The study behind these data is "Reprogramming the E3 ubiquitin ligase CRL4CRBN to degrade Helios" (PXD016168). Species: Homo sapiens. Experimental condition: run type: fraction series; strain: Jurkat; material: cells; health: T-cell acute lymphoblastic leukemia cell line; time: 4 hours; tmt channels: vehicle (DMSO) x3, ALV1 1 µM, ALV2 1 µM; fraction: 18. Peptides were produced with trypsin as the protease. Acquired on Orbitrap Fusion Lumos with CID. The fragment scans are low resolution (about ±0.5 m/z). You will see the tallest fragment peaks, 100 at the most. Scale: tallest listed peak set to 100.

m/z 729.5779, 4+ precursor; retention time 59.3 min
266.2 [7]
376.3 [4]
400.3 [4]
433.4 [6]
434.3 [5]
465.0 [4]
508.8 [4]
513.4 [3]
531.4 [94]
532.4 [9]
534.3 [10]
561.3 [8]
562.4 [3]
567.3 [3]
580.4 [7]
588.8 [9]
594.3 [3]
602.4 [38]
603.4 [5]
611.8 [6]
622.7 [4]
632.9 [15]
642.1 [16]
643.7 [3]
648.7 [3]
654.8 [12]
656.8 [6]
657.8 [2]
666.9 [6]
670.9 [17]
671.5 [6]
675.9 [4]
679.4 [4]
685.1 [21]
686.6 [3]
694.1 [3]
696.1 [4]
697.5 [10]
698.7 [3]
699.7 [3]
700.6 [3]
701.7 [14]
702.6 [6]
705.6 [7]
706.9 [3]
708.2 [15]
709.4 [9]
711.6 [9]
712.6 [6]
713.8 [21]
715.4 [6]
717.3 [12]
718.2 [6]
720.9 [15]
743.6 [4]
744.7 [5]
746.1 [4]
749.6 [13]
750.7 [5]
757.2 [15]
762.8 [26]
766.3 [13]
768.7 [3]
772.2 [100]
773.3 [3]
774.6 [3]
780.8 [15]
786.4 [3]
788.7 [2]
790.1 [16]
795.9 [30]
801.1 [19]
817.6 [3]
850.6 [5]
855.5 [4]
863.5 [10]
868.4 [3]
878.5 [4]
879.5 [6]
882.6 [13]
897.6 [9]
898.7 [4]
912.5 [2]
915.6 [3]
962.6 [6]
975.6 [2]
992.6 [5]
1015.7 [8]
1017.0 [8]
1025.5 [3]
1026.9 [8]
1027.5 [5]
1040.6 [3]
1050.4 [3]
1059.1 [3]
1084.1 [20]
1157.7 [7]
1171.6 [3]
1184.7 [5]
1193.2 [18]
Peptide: (tmt)-C(cam)GSHQEFQHIM(ox)YC(cam)ENFAPGTTR 0.99
PTMs: a TMT 6/10/11-plex tag on the N-terminus, carbamidomethylation on C1, oxidation on M11 and carbamidomethylation on C13
Molecular formula: C121[13C]4H184N35[15N]O39S3
Precursor mass error: +1.3 ppm
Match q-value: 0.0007
From protein: Nuclear factor of activated T-cells, cytoplasmic 2 (NFATC2, Q13469)
Order taken from the database: C1-S3, H4-Q5, E6-H9, I10-M11, P18-R22
Peak annotations:
m/z 513.4: y5-H2O
m/z 531.4: y5
m/z 532.4: y5 isotope
m/z 534.3: b3
m/z 588.8: b12^3
m/z 602.4: y6
m/z 603.4: y6 isotope
m/z 642.1: b13^3
m/z 670.9: b9^2
m/z 685.1: b14^3
m/z 749.6: y7
m/z 750.7: y7 isotope
m/z 772.2: b16^3
m/z 795.9: b17^3
m/z 801.1: b11^2
m/z 863.5: y8
m/z 882.6: b12^2
m/z 975.6: y9-NH3
m/z 992.6: y9
m/z 1026.9: b14^2
m/z 1059.1: y17^2
m/z 1084.1: b15^2
m/z 1193.2: b17^2